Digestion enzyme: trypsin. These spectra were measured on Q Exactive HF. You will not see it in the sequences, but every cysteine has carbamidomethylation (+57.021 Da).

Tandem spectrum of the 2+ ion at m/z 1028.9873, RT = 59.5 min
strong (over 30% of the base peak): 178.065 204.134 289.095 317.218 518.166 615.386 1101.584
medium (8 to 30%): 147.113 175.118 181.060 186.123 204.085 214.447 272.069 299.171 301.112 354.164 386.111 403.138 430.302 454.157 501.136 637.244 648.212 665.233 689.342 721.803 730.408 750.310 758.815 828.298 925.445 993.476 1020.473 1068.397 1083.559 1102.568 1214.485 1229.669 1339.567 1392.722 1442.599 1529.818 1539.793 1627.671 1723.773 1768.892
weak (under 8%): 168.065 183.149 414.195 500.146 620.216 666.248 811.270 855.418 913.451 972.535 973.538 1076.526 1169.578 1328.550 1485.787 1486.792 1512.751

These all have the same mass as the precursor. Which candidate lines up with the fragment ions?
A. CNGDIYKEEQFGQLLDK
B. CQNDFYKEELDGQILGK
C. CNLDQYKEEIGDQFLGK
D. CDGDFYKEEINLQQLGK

B = CQNDFYKEELDGQILGK.

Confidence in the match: 99%
Ions assigned:
147.113: y1
204.134: y2
317.218: y3
430.302: y4
615.386: y6
730.408: y7
972.535: y9
1101.584: y10
1229.669: y11
1392.722: y12
1539.793: y13
1768.892: y15
289.095: b2
403.138: b3
518.166: b4
665.233: b5
828.298: b6
1214.485: b9
1442.599: b11
721.803: b11^2
750.310: b12^2
1627.671: b13
186.123: y2-H2O
1083.559: y10-H2O
272.069: b2-NH3
386.111: b3-NH3
501.136: b4-NH3
648.212: b5-NH3
811.270: b6-NH3
1068.397: b8-NH3
637.244: a5
1020.473: p-NH3^2
299.171: int GQI
301.112: int DGQ
414.195: int LDGQ
973.538: y9 isotope